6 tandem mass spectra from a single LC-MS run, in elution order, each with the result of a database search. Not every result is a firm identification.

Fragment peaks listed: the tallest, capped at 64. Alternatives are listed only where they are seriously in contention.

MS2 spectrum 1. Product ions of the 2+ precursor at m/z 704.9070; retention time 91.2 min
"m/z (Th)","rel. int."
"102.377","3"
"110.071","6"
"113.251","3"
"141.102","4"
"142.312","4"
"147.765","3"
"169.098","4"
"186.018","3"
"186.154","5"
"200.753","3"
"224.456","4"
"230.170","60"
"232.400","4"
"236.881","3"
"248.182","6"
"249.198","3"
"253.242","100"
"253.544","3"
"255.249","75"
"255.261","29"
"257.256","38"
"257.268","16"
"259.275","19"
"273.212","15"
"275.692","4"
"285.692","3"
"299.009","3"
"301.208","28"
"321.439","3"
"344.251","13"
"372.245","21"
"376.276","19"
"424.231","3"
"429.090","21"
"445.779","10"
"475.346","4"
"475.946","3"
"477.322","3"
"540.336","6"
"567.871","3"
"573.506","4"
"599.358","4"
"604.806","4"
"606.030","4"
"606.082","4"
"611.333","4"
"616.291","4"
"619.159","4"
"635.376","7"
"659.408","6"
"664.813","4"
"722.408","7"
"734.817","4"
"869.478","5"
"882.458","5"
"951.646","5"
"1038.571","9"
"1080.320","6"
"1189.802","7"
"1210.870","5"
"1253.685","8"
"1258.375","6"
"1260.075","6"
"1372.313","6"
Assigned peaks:
230.17 intact tag
273.21 a1
301.21 b1
344.25 a2
372.25 b2
376.28 y1
475.35 y2
540.34 b4
635.38 y3
722.41 y4
869.48 y5
Rank 1: [TMT6plex]-AAPAFSC[Carbamidomethyl]VK[TMT6plex] (0.99)
Calculated mass: 1407.7950 Da
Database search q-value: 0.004
Protein's organism: Cyprinodon variegatus
Termini: one end was not made by the enzyme

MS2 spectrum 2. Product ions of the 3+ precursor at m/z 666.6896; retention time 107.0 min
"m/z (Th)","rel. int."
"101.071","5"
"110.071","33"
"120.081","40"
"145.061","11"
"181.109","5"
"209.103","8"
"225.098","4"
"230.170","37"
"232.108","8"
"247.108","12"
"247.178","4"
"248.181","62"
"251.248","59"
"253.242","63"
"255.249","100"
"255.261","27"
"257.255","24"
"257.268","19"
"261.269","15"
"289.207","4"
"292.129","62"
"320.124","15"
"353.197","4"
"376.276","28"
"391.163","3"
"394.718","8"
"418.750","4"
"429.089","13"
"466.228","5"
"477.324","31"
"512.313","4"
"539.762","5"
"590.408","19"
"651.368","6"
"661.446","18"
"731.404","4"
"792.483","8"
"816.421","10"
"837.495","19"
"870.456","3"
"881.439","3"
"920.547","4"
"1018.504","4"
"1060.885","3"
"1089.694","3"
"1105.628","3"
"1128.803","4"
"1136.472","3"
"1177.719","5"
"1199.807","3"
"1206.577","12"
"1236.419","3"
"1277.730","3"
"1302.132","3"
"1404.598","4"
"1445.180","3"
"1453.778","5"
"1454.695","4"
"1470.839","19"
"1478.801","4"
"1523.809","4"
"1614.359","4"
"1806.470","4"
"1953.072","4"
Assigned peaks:
101.07 immonium Q
110.07 immonium H
120.08 immonium F
230.17 intact tag
376.28 y1
466.23 b6^2
477.32 y2
539.76 b7^2
590.41 y3
661.45 y4
792.48 y5
920.55 y6
1206.58 b8
Rank 1: [TMT6plex]-DFAH[Carbamidomethyl]SSFQMALTK[TMT6plex] (0.70); something unlisted (0.30)

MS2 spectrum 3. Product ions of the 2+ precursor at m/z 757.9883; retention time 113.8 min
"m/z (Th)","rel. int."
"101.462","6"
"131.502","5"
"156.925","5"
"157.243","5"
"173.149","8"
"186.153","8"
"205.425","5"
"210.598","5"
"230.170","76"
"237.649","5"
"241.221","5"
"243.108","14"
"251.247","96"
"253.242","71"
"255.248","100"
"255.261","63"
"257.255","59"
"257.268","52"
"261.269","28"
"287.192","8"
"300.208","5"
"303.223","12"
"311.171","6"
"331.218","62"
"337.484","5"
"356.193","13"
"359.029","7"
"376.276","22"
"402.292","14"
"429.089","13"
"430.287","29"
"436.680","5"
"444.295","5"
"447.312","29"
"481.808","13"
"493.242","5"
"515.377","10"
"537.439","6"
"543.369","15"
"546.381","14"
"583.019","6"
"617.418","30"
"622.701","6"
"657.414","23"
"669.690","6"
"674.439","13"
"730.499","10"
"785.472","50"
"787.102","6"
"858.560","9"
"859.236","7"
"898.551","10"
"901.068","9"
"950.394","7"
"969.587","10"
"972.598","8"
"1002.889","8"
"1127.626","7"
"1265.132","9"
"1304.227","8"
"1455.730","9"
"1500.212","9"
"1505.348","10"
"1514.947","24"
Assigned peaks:
230.17 intact tag
303.22 a1
331.22 b1
356.19 int. LNQ
376.28 y1
402.29 a2
430.29 b2
447.31 y2
515.38 a3
543.37 b3
546.38 y3
617.42 y4
657.41 b4
730.50 y5
785.47 b5
858.56 y6
898.55 b6
969.59 b7
972.60 y7
Rank 1: [TMT6plex]-TVLNQIAVAK[TMT6plex] (0.99)
Calculated mass: 1513.9598 Da
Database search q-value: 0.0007
Termini: one end was not made by the enzyme

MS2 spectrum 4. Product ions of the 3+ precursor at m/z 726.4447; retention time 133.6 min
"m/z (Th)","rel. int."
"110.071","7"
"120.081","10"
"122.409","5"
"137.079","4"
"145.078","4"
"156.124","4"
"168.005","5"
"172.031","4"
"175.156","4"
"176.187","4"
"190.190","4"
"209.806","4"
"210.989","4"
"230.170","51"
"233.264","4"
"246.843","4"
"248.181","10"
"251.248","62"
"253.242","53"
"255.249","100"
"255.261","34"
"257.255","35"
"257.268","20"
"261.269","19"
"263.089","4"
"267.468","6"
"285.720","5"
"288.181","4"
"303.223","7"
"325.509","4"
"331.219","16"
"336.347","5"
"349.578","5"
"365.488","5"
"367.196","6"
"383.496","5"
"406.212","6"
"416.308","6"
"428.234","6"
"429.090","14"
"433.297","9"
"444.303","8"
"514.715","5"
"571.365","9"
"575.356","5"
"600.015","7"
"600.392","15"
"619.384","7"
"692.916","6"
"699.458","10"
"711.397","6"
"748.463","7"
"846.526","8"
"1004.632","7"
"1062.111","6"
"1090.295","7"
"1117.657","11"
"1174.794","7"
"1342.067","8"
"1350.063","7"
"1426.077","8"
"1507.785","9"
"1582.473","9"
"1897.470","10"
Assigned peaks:
120.08 immonium F
230.17 intact tag
303.22 a1
331.22 b1
416.31 a2
433.30 y2
444.30 b2
600.39 b4
699.46 b5
846.53 b6
1117.66 y6
Rank 1: [TMT6plex]-TIVGVFTIPDK[TMT6plex]DGK[TMT6plex] (0.80); something unlisted (0.20)

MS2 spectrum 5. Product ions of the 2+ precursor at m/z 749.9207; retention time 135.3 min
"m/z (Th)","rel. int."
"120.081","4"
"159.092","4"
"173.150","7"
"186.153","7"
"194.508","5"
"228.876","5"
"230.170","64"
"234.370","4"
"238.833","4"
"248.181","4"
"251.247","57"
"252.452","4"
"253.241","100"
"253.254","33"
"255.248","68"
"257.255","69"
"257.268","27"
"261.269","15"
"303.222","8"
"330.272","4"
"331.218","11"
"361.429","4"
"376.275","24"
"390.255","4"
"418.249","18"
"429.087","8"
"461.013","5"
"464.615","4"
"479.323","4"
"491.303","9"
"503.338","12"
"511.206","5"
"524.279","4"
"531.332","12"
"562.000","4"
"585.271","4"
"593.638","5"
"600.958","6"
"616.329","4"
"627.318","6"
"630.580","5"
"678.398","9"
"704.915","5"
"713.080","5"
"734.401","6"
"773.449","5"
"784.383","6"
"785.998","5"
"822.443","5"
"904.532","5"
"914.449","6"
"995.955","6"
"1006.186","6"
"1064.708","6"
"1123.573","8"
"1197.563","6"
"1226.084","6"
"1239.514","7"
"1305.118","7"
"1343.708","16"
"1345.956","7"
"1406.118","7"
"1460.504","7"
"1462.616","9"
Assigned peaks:
120.08 immonium F
159.09 immonium W
230.17 intact tag
303.22 a1
331.22 b1
376.28 y1
390.26 a2
418.25 b2
491.30 y2
503.34 a3
531.33 b3
678.40 b4
734.40 y4
1123.57 b8
Rank 1: [TMT6plex]-TSLFSGWDK[TMT6plex] (0.95)
Calculated mass: 1497.8233 Da
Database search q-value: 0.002
Protein's organism: Cyprinodon variegatus
Termini: one end was not made by the enzyme

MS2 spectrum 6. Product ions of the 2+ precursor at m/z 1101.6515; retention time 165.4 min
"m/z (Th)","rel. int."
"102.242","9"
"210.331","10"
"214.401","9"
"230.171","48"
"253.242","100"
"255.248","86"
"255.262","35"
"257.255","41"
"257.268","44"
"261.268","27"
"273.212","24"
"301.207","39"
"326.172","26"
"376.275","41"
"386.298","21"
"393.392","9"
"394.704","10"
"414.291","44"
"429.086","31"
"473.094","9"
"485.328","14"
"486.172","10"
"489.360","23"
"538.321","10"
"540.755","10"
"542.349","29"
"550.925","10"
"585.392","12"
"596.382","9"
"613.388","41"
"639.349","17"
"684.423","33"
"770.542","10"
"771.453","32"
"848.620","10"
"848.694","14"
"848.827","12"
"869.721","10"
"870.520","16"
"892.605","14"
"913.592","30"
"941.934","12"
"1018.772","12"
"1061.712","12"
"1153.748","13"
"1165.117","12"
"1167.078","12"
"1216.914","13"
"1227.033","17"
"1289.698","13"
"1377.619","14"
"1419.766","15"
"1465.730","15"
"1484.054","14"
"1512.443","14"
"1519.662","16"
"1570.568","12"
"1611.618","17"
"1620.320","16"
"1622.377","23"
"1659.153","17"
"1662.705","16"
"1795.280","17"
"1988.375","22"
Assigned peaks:
230.17 intact tag
273.21 a1
301.21 b1
326.17 int. PLD
376.28 y1
386.30 a2
414.29 b2
485.33 b3
489.36 y2
538.32 int. PLDVI
542.35 b4
585.39 a5
613.39 b5
684.42 b6
771.45 b7
870.52 b8
913.59 y6
1289.70 b12
Rank 1: [TMT6plex]-AIAGAASVFGNTPLDVIK[TMT6plex] (0.99)
Calculated mass: 2201.2825 Da
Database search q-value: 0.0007
Termini: one end was not made by the enzyme

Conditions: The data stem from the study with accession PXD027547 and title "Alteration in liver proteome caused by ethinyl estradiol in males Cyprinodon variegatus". organism=Cyprinodon variegatus. Conditions of this sample: run type: fraction series; material: liver; sex: male; TMT mix: 5 ethinyl estradiol 100 ng/L pools and 5 solvent control (DMSO) pools; time: 7 days exposure. Proteins were cut into peptides with trypsin. The instrument in this experiment was LTQ Orbitrap Elite.